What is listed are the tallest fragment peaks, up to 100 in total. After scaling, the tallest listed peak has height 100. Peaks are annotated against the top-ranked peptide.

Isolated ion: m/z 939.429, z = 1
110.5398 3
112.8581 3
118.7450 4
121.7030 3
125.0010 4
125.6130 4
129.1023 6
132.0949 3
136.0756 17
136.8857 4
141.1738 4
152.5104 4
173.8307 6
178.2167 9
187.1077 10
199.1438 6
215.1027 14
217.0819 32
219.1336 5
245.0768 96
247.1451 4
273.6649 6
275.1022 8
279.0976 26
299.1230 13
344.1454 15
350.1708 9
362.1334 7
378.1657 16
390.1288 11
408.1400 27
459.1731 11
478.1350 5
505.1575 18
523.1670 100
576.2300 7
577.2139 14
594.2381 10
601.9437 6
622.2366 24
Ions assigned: 219.1336 = y2, 245.0768 = b2, 408.1400 = b3, 523.1670 = b4, 622.2366 = b5, 505.1575 = b4-H2O, 217.0819 = a2, 594.2381 = a5, 187.1077 = int(VS), 199.1438 = int(VV), 215.1027 = int(DV), 279.0976 = int(YD), 378.1657 = int(YDV), 136.0756 = imm(Y)
Proposed sequence: DEYDVVSL
Probability correct: 0.99
Other possibilities: none
Elemental formula: C41H62N8O17
Monoisotopic mass: 938.4233 Da
Explained intensity: 70%
Backbone bonds with an ion: 5 of 7
Source protein: Nitric oxide synthase 3 (NOS3, P29474)
Location: 554-561
Organism: Homo sapiens
Order not shown by the fragments: D1-E2, S7-L8

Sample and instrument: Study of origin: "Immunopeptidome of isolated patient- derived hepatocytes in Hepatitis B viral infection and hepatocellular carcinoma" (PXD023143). Sample source (organism): Homo sapiens. Sample details: extract: HLA-I bound peptides (immunoprecipitation). Was there a digestion step? No, the peptides were measured without protease treatment. Run on Orbitrap Fusion Lumos, fragmented with HCD.